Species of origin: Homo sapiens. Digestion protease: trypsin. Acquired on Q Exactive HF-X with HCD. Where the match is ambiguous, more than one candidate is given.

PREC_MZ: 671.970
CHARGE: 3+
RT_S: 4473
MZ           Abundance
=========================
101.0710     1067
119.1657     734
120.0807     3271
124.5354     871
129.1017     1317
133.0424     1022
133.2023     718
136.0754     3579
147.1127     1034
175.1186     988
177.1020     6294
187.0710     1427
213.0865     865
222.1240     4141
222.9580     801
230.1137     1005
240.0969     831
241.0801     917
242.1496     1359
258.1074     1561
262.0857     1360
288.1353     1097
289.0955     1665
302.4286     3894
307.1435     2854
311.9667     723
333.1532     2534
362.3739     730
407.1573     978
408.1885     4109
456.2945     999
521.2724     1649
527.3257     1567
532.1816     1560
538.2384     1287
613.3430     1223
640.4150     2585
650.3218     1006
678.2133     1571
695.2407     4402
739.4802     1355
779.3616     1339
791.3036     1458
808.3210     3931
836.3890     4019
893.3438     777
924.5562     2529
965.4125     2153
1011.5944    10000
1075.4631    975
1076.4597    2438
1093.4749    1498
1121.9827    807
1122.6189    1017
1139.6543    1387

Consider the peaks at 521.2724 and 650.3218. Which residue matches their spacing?
Observed 129.0494, residue mass 129.0426, matched to glutamate (E).

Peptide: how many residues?
Peptide length = 16 residues.

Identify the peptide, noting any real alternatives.
C[Carbamidomethyl]QENYLIQEGEEITC[Carbamidomethyl]K (0.99)

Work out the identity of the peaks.
695.2407 -> b5, 408.1885 -> y3, 836.3890 -> y7, 808.3210 -> b6, 136.0754 -> immonium Y, 307.1435 -> y2, 1076.4597 -> y9-NH3, 965.4125 -> y8, 289.0955 -> b2, 521.2724 -> y4, 678.2133 -> b5-NH3, 258.1074 -> int. QE, 532.1816 -> b4, 1093.4749 -> y9, 791.3036 -> b6-NH3, 187.0710 -> int. EG, 262.0857 -> int. TC[Carbamidomethyl], 242.1496 -> int. IQ, 779.3616 -> y6, 129.1017 -> y1-H2O, 538.2384 -> y9-H2O(2+), 101.0710 -> immonium Q, 147.1127 -> y1, 133.0424 -> a1, 650.3218 -> y5, 230.1137 -> int. QE-CO, 407.1573 -> int. ENY, 1075.4631 -> y9-H2O, 240.0969 -> int. QE-H2O

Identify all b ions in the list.
b2, b4, b5 and b6.

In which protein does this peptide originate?
Complement factor H (CFH, P08603), residues 839 to 854.

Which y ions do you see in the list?
y1, y2, y3, y4, y5, y6, y7, y8 and y9.